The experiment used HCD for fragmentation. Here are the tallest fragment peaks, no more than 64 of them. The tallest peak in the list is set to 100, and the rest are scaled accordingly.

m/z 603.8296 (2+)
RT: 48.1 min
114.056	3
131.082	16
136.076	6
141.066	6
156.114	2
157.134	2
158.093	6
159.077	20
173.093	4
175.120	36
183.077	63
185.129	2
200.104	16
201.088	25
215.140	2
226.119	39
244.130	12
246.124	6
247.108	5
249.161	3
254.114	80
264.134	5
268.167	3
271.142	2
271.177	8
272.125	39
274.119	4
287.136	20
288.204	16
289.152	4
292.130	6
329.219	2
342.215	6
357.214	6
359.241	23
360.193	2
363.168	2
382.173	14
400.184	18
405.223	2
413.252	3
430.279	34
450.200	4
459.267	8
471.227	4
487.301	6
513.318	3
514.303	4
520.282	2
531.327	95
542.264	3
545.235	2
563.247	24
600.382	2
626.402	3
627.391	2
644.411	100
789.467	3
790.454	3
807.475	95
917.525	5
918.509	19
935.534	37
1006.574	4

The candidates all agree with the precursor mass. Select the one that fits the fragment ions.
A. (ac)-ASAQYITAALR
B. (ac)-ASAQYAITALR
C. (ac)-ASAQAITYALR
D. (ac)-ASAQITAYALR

A ((ac)-ASAQYITAALR).

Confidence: 0.99
Assigned peaks: b1 (114.056), int. SA-CO (131.082), Y immonium (136.076), int. SA-H2O (141.066), int. AL-CO (157.134), y1-NH3 (158.093), int. SA (159.077), a2 (173.093), y1 (175.120), b2-H2O (183.077), int. AL (185.129), int. AQ (200.104), b2 (201.088), int. IT (215.140), a3 (244.130), b3-H2O (254.114), int. QY-CO (264.134), y2-NH3 (271.177), b3 (272.125), int. SAQ (287.136), y2 (288.204), int. QY (292.130), y3-NH3 (342.215), int. ITAA (357.214), y3 (359.241), int. AQY (363.168), b4-H2O (382.173), b4 (400.184), y4-NH3 (413.252), y4 (430.279), int. SAQY (450.200), y8-H2O 2+ (459.267), y5-H2O (513.318), y5-NH3 (514.303), y5 (531.327), b5-H2O (545.235), b5 (563.247), y6-H2O (626.402), y6 (644.411), y7-H2O (789.467), y7-NH3 (790.454), y7 (807.475), y8-H2O (917.525), y8-NH3 (918.509), y8 (935.534), y9 (1006.574)